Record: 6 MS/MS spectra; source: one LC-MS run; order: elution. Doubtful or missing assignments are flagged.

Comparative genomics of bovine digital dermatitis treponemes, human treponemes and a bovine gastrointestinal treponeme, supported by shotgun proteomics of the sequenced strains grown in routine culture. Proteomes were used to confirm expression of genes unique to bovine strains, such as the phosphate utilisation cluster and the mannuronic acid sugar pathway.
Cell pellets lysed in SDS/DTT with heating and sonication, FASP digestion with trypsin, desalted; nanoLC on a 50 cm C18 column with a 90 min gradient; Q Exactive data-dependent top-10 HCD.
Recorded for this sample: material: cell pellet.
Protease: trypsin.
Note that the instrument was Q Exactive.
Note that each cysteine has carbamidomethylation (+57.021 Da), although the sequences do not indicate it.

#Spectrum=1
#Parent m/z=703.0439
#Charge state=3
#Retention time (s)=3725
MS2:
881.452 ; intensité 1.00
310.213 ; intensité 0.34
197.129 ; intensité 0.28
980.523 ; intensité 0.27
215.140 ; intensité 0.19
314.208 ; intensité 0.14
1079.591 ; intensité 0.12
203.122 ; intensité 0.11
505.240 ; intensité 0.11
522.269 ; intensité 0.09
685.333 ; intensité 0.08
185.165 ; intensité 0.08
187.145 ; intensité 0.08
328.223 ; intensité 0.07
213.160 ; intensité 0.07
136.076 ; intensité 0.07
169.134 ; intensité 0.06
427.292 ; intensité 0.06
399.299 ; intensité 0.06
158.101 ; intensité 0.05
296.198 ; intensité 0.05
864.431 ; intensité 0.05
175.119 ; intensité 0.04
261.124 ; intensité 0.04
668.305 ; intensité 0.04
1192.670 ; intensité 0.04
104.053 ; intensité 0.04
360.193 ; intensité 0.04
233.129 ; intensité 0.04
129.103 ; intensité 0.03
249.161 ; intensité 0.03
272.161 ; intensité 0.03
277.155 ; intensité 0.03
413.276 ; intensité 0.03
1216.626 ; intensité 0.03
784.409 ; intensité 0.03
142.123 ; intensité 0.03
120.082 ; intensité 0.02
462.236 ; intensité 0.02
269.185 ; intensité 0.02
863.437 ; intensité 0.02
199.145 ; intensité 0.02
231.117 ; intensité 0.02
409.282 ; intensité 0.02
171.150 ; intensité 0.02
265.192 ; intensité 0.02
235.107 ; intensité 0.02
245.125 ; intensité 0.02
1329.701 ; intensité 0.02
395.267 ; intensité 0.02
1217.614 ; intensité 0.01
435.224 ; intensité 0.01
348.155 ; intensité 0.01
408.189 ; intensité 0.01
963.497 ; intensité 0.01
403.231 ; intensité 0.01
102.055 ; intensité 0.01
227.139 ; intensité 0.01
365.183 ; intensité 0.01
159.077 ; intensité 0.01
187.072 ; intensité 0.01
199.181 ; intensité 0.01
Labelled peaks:
203.122: a(2)
136.076: immonium Y
104.053: immonium M
129.103: y(1)-H2O
1216.626: y(12)
231.117: b(2)
1329.701: y(13)
102.055: immonium E
Call: MVSALYLIGEEAAVNEAAKK
Probability: 60%
Probable second peptide in the scan: ITLVVPVYPYSR, charge 2, m/z 703.91; its peaks: y(1) 175.119, b(2) 215.140, b(3) 328.223, b(4) 427.292, y(4) 522.269, y(5) 685.333, y(7) 881.452, y(8) 980.523, y(9) 1079.591, y(10) 1192.670

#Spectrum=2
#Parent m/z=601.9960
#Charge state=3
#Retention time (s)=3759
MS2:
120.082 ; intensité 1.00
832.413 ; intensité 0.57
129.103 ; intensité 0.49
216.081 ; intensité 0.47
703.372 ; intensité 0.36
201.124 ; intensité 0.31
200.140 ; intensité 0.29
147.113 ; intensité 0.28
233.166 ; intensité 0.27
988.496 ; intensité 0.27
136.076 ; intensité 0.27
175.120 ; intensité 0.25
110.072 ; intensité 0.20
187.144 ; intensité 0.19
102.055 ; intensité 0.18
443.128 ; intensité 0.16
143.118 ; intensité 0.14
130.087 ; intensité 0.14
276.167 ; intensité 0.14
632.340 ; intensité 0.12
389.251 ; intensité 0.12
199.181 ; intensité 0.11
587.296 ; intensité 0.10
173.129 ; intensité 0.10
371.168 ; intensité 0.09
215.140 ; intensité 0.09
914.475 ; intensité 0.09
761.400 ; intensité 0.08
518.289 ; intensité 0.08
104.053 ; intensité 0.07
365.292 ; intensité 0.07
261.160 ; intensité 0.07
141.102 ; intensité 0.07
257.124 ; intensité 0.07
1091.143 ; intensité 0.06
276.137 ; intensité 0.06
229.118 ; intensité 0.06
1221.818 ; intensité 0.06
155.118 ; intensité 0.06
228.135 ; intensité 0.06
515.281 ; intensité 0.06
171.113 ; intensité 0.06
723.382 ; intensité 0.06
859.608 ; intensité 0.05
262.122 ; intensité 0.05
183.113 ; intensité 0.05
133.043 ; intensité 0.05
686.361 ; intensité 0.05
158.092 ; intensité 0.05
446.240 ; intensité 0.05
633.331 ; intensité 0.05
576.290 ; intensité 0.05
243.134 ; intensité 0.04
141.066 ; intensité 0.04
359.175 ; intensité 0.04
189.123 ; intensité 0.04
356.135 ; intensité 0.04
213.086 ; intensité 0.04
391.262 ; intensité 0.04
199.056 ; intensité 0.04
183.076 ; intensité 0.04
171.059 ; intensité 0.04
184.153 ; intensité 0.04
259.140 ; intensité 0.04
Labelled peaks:
120.082: immonium F
832.413: y(7)
703.372: b(7)
233.166: a(2)
988.496: y(9)
175.120: y(1)
102.055: immonium E
276.167: y(2)
632.340: y(5)
389.251: y(3)
914.475: y(8)-NH3
518.289: y(4)
261.160: b(2)
257.124: int NAA
686.361: b(7)-NH3
158.092: y(1)-NH3
446.240: b(4)
259.140: y(2)-NH3
Call: LFNAAVSLGVEANEITR
Probability: 99%

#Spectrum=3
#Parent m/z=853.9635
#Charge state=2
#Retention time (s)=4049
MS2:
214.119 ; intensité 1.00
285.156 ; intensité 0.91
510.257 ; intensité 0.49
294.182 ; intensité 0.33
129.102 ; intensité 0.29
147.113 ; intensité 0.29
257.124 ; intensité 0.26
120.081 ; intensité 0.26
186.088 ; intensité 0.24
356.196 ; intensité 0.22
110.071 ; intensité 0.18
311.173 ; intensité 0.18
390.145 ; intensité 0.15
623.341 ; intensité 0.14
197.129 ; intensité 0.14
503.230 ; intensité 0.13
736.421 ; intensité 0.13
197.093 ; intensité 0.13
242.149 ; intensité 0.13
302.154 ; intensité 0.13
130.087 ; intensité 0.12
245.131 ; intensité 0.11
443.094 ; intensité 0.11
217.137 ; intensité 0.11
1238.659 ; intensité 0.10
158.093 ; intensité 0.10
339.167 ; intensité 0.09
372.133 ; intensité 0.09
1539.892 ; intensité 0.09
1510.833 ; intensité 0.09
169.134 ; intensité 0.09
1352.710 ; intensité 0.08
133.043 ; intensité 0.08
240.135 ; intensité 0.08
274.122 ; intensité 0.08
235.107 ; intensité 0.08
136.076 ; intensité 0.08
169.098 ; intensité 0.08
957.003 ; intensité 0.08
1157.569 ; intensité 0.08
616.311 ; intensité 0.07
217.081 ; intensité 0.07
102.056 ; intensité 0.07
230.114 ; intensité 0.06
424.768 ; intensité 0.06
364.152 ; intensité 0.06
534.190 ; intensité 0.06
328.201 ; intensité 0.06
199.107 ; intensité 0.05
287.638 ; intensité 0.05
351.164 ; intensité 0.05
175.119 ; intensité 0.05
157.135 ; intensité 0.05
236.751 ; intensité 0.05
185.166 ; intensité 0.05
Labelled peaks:
214.119: b(2)
285.156: b(3)
510.257: y(4)
294.182: y(2)
129.102: y(1)-H2O
147.113: y(1)
257.124: int NAA
120.081: immonium F
186.088: int NA
356.196: b(4)
390.145: int CTQ
623.341: y(5)
503.230: int LCTQ
736.421: y(6)
197.093: b(2)-NH3
242.149: int QI
130.087: y(1)-NH3
158.093: int NA-CO
339.167: b(4)-NH3
372.133: int CTQ-H2O
133.043: immonium C(cam)
274.122: int LC
217.081: int SE
102.056: immonium E
230.114: int TQ
364.152: int SEF
328.201: a(4)
Call: VNAALCTQILISEFK
Probability: 99%

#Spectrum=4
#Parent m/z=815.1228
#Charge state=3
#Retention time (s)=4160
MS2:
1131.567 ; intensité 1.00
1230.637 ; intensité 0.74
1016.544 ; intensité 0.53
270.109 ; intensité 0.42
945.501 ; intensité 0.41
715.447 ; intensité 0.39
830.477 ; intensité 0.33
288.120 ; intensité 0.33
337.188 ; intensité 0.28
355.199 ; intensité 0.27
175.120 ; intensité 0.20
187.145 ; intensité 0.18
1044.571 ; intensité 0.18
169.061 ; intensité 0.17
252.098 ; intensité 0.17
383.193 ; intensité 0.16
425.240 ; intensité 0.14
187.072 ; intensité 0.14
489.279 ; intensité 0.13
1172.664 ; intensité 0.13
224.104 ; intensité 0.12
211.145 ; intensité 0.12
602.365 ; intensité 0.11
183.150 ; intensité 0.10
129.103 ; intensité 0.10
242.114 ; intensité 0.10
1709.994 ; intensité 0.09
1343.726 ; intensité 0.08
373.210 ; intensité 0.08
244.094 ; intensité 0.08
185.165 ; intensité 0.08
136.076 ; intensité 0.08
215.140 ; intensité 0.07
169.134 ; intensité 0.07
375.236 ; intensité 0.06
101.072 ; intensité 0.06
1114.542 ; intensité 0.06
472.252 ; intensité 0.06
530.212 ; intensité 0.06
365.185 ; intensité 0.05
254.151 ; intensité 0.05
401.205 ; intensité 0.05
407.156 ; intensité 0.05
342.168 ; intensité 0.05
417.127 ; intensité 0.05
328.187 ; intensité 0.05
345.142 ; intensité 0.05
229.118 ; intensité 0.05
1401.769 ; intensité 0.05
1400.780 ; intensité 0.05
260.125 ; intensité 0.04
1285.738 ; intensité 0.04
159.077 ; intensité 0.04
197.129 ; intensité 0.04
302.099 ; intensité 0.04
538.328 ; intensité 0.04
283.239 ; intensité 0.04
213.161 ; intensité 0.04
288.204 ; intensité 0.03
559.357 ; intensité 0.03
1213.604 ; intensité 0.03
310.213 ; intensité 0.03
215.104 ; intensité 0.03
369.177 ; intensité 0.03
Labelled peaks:
945.501: y(9)
175.120: y(1)
187.145: a(2)
1044.571: y(10)
1172.664: y(11)
1709.994: y(16)
136.076: immonium Y
215.140: b(2)
375.236: y(3)
101.072: immonium Q
1400.780: y(13)
197.129: b(2)-H2O
559.357: y(5)
Call: LTQDYLPLVDIKVEGAEALVTR
Probability: 90%
Probable second peptide in the scan: EGTIVDADDLINSLR, charge 2, m/z 815.92; its peaks: b(2) 187.072, b(3) 288.120, y(2) 288.204, b(4) 401.205, y(4) 489.279, y(5) 602.365, y(6) 715.447, y(7) 830.477, y(9) 1016.544, y(10) 1131.567, y(11) 1230.637, y(12) 1343.726

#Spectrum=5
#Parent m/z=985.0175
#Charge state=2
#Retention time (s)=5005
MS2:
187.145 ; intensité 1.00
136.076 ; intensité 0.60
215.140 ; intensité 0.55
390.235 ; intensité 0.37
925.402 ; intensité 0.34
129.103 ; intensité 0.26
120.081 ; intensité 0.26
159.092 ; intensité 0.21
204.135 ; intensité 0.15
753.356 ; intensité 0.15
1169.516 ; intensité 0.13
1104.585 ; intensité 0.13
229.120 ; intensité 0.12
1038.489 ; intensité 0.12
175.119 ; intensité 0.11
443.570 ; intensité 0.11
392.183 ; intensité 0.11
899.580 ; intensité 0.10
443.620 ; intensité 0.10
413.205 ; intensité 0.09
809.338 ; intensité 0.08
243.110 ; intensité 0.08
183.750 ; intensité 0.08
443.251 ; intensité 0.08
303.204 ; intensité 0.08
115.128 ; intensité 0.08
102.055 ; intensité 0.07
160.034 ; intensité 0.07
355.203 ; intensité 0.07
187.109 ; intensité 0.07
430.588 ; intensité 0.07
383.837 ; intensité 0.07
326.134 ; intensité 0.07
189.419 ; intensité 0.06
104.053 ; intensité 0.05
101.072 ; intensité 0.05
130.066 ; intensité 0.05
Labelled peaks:
187.145: a(2)
136.076: immonium Y
215.140: b(2)
390.235: y(4)
129.103: y(1)-H2O
204.135: y(2)
229.120: int LD
392.183: int LDY
443.251: b(4)
303.204: y(3)
102.055: immonium E
187.109: y(2)-NH3
104.053: immonium M
Call: TILDYLM[+15.9949]EAGLETISVGK
Probability: 90%

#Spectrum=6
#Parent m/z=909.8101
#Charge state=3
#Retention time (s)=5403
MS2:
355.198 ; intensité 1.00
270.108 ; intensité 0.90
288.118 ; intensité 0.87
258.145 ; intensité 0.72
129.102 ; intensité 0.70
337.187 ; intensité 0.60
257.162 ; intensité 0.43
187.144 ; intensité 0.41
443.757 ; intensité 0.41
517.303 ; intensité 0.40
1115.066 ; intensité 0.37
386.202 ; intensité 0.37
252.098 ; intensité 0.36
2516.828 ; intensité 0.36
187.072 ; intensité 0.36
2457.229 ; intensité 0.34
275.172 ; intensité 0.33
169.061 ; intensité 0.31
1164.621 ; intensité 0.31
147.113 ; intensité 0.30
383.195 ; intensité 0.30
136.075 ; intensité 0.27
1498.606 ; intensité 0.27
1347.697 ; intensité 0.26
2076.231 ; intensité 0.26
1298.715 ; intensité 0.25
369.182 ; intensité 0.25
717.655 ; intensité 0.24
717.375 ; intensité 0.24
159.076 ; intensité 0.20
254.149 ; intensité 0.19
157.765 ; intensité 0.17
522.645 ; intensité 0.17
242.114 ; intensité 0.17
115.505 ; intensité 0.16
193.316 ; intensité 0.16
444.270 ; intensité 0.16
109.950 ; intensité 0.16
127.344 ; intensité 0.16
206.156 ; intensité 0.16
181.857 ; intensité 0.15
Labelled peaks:
270.108: b(3)-H2O
288.118: b(3)
258.145: y(2)-NH3
129.102: y(1)-H2O
257.162: y(2)-H2O
517.303: y(4)
386.202: y(3)-H2O
187.072: b(2)
275.172: y(2)
169.061: b(2)-H2O
147.113: y(1)
383.195: b(4)-H2O
717.375: y(6)
159.076: a(2)
Call: EGTIVDADDLINSLRDVALAEIEQK
Probability: 90%